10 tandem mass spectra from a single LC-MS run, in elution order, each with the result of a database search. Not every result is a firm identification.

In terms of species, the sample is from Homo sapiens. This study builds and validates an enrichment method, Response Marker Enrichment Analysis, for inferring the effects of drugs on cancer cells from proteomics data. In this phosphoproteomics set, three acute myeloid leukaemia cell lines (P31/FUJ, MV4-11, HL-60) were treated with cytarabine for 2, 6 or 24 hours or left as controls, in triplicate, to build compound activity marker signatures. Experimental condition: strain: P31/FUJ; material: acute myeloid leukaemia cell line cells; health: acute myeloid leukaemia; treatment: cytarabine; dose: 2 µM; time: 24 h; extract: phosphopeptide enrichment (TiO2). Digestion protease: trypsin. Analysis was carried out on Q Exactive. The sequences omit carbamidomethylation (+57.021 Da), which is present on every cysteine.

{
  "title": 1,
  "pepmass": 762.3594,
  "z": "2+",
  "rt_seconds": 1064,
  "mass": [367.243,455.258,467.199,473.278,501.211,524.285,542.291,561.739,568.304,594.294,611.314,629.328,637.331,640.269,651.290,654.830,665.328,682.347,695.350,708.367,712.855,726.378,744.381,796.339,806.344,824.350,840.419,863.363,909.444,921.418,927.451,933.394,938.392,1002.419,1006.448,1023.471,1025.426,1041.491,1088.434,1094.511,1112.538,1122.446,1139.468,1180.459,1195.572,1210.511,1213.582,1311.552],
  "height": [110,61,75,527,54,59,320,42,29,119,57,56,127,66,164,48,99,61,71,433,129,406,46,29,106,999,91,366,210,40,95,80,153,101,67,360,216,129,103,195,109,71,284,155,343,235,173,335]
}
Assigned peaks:
ion	m/z
y8	824.350
y8-H3PO4	726.378
y13	1311.552
y6-H3PO4	542.291
y11	1139.468
y12	1210.511
y10	1025.426
y13-H3PO4	1213.582
y9	938.392
y11-H3PO4	1041.491
y12-H3PO4	1112.538
y8-H2O	806.344
y10-H3PO4	927.451
y9-H3PO4	840.419
y11-NH3	1122.446
y6	640.269
b7-H2O	682.347
y5-H2O	455.258
y7-H3PO4	629.328
b6-H2O	568.304
Peptide: VLTANSNPSS[Phospho]PSAAK
Conf.: strong
PTMs: phosphorylation on S10; Formula: C60H103N18O26P; Error: +0.9 ppm; Explained intensity: 49%; Protein's organism: Homo sapiens

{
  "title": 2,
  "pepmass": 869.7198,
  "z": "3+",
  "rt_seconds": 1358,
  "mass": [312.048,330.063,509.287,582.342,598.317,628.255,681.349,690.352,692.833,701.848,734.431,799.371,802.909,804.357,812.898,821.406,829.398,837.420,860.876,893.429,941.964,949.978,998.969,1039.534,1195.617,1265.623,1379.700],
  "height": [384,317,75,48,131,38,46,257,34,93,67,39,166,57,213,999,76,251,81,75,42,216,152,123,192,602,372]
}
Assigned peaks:
ion	m/z
y11-NH3	1265.623
y12	1379.700
y12^2	690.352
y15-H3PO4^2	837.420
y17-H3PO4^2	949.978
y10	1195.617
y14^2	802.909
y17^2	998.969
y10^2	598.317
y4	509.287
y6	734.431
y12-H2O^2	681.349
Peptide: DTLS[Phospho]NPQS[Phospho]PQPSPYNSPKPQHK
Conf.: weak
Also possible: DT[Phospho]LSNPQS[Phospho]PQPSPYNSPKPQHK (very weak)
Protein's organism: Homo sapiens

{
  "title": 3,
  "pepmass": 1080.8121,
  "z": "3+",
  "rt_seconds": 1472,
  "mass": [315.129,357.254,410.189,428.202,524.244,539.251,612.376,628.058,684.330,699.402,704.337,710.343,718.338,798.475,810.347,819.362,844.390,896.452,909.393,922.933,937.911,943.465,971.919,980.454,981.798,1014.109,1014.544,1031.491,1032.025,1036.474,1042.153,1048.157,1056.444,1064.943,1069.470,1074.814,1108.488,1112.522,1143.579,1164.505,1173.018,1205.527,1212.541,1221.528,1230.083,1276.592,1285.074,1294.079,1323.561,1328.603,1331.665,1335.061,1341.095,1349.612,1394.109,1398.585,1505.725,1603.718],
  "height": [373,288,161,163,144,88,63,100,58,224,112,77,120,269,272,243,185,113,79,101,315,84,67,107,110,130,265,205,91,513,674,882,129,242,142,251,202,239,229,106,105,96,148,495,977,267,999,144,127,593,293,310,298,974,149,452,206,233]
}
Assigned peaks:
ion	m/z
y23-H3PO4^2	1230.083
precursor-H3PO4^3	1048.157
y12	1328.603
y25-NH3^2	1398.585
b3	315.129
y13-H3PO4	1331.665
y3	357.254
b14-H2O^2	810.347
y8-H3PO4	798.475
y10-H3PO4	1014.544
precursor-H2O^3	1074.814
b14^2	819.362
b19^2	1064.943
y10	1112.522
y15	1603.718
y11-H3PO4	1143.579
y7-H3PO4	699.402
y15-H3PO4	1505.725
b20^2	1108.488
y24-H3PO4^2	1294.079
y4	524.244
b9	1056.444
b12^2	718.338
y8	896.452
y22-H3PO4^2	1173.018
y18-H3PO4^2	922.933
b5-NH3	539.251
b8-H2O	909.393
y6	710.343
y18^2	971.919
y6-H3PO4	612.376
b6	684.330
Peptide: EANLQQNEEKNHSDSSTSESEVSSVS[Phospho]PLK
Conf.: strong
Also possible: EANLQQNEEKNHSDSSTSESEVSS[Phospho]VSPLK (very weak)
PTMs: phosphorylation on S26; Formula: C127H207N38O59P; Error: +1.3 ppm; Explained intensity: 53%; Protein's organism: Homo sapiens

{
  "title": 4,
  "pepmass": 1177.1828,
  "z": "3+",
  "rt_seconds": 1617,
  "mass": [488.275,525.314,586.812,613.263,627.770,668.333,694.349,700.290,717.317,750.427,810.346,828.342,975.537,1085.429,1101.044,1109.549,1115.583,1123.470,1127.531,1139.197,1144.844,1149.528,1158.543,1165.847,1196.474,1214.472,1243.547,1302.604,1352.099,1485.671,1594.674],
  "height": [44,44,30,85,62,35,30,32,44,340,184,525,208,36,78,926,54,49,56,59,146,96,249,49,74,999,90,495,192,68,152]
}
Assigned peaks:
ion	m/z
b11	1214.472
y21-H3PO4^2	1109.549
b8	828.342
y24-H3PO4^2	1302.604
y6	750.427
y21^2	1158.543
y8	975.537
b8-H2O	810.346
b15	1594.674
y21-H2O^2	1149.528
b6	613.263
b11-H2O	1196.474
y13	1485.671
y10-H3PO4	1115.583
y8^2	488.275
y4	525.314
b10	1085.429
b7	700.290
y11-H3PO4^2	586.812
y13-H3PO4^2	694.349
Peptide: HSSVSDSQPCEPPSVGTEYSQGAS[Phospho]PQPQHQLK
Conf.: strong
PTMs: phosphorylation on S24; Formula: C144H222N43O57PS; Error: +0.4 ppm; Explained intensity: 84%; Protein's organism: Homo sapiens

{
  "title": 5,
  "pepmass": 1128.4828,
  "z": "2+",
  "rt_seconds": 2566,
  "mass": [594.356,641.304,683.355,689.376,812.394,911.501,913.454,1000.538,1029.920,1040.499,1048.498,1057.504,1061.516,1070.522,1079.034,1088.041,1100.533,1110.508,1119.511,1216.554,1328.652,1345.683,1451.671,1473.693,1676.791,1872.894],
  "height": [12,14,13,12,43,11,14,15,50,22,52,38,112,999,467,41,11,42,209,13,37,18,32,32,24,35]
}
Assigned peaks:
ion	m/z
b8	1061.516
y7	812.394
y8	913.454
y6	683.355
Peptide: QQEQKQYQDS[Phospho]TEIAS[Phospho]GKK
Conf.: weak
Also possible: QQEQKQY[Phospho]QDSTEIAS[Phospho]GKK (very weak); QQEQKQYQDST[Phospho]EIAS[Phospho]GKK (very weak)

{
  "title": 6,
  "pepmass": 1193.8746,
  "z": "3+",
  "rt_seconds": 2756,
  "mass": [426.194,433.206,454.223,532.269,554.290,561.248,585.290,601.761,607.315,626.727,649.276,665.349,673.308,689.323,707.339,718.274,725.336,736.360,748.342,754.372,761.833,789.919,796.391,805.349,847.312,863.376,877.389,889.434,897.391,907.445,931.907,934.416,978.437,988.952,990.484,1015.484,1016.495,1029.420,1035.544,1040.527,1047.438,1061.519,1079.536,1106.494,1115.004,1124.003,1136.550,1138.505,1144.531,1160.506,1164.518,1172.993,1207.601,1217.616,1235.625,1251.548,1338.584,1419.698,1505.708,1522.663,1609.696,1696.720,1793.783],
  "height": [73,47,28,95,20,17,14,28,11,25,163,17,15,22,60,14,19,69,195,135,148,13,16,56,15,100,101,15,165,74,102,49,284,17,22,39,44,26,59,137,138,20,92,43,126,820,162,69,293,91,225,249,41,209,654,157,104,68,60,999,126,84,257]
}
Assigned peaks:
ion	m/z
y13	1522.663
y21-H3PO4^2	1124.003
b13	1235.625
y8	978.437
y16	1793.783
y21^2	1172.993
y9	1164.518
b13-H2O	1217.616
y6	748.342
y16^2	897.391
b12	1136.550
y10	1251.548
y13^2	761.833
b8	754.372
y14	1609.696
y11	1338.584
y17-H3PO4^2	931.907
y7	877.389
y4	532.269
b11	1079.536
y15	1696.720
int(PGAAE)	426.194
b8-H2O	736.360
b15	1419.698
y14^2	805.349
y3	433.206
b11-H2O	1061.519
b6	554.290
b7-H2O	607.315
Peptide: EAKPGAAEPEVGVPSSLS[Phospho]PSSPSSSWTETDVEER
Conf.: strong
Also possible: EAKPGAAEPEVGVPSS[Phospho]LSPSSPSSSWTETDVEER (very weak)
PTMs: phosphorylation on S18; Formula: C148H232N39O62P; Error: +2.3 ppm; Explained intensity: 75%; Protein's organism: Homo sapiens

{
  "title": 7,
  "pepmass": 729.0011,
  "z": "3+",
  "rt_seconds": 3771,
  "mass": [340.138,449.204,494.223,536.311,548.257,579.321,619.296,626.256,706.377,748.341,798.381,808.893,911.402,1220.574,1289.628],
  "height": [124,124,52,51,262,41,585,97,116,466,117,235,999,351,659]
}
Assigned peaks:
ion	m/z
y7	911.402
y11-H3PO4	1289.628
y5	619.296
y6	748.341
y4	548.257
y14-H3PO4^2	808.893
b7	798.381
Peptide: EVELPTEPS[Phospho]LVYEAVCNR
Conf.: strong
PTMs: phosphorylation on S9; Formula: C91H146N23O35PS; Error: +0.2 ppm; Explained intensity: 78%; Protein's organism: Homo sapiens

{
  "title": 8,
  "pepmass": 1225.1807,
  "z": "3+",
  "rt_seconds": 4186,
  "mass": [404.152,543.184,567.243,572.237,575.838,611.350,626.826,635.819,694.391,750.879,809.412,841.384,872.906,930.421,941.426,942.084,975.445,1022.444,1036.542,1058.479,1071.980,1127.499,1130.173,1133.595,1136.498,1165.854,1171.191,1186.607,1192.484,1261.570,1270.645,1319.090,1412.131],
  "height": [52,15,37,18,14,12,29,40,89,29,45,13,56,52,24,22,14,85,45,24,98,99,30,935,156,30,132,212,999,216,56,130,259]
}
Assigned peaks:
ion	m/z
y10	1133.595
y24-H3PO4^2	1412.131
y22-H3PO4^2	1261.570
y20-H3PO4^2	1136.498
y23-H3PO4^2	1319.090
y19-H3PO4^2	1071.980
y6	694.391
y18-H3PO4^2	1022.444
y11	1270.645
y15^2	872.906
b3	404.152
y16^2	930.421
y7	809.412
y9	1036.542
y11^2	635.819
y11-H2O^2	626.826
y13^2	750.879
Peptide: [Acetyl]-M[Oxidation]VDYSVWDHIEVS[Phospho]DDEDETHPNIDTASLFR
Conf.: very strong
PTMs: acetylation on the N-terminus, oxidation on M1 and phosphorylation on S13; Formula: C155H226N39O61PS; Error: -1.0 ppm; Explained intensity: 58%; Protein's organism: Homo sapiens

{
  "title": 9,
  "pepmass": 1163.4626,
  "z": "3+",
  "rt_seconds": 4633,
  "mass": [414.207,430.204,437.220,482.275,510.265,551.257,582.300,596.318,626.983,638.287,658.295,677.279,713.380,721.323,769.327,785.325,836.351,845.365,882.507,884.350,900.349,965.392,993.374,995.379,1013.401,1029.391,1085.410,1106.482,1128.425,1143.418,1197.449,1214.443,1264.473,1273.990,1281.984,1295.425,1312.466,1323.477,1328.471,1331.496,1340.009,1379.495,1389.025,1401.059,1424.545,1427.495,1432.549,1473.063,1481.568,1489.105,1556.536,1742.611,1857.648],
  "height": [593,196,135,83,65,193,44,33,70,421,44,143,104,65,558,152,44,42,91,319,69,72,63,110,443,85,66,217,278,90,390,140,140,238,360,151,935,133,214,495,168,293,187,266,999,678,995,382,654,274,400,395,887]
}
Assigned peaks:
ion	m/z
y23-H3PO4^2	1432.549
y11-H3PO4	1312.466
y15-H3PO4	1857.648
y12-H3PO4	1427.495
y23^2	1481.568
b3	414.207
y6	769.327
y8	1013.401
y5	638.287
y13-H3PO4	1556.536
y14-H3PO4	1742.611
y10-H3PO4	1197.449
y20-H3PO4^2	1281.984
y7	884.350
y21-H2O^2	1379.495
y9	1128.425
y24-H3PO4^2	1489.105
y4	551.257
y22-H3PO4^2	1389.025
y10	1295.425
y3	437.220
y8-H2O	995.379
y17^2	1143.418
b4-NH3	510.265
y16-H3PO4^2	993.374
b5-H2O	596.318
Peptide: LNWLSVDFNNW[Oxidation]KDWEDDS[Phospho]DEDMSNFDR
Conf.: moderate
Also possible: LNW[Oxidation]LSVDFNNWKDWEDDS[Phospho]DEDMSNFDR (very weak)
Protein's organism: Homo sapiens

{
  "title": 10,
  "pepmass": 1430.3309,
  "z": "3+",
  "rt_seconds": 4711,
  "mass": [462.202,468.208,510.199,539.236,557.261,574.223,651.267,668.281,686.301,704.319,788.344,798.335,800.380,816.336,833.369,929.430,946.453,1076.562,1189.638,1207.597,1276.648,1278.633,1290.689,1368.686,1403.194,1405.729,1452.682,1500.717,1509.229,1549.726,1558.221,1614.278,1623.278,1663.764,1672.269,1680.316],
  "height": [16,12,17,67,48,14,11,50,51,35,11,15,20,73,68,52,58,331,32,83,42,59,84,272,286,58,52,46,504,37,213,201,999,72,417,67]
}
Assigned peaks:
ion	m/z
y30-H3PO4^2	1623.278
y28-H3PO4^2	1509.229
y30^2	1672.269
y9	1076.562
y26-H3PO4^2	1403.194
y25^2	1368.686
y28^2	1558.221
y11	1290.689
b7-NH3	816.336
y30-NH3^2	1663.764
b7	833.369
b8	946.453
y12	1405.729
b8-NH3	929.430
b6	686.301
b6-H2O	668.281
b5	557.261
y27-H2O^2	1500.717
y23^2	1276.648
y28-NH3^2	1549.726
y10	1189.638
int(NAEF)	462.202
b4-H2O	468.208
Peptide: ELENAEFIPMPDS[Phospho]PSPLSAAFSESEKDTLPYEELQGLK
Conf.: moderate
Also possible: ELENAEFIPMPDSPS[Phospho]PLSAAFSESEKDTLPYEELQGLK (very weak)
Protein's organism: Homo sapiens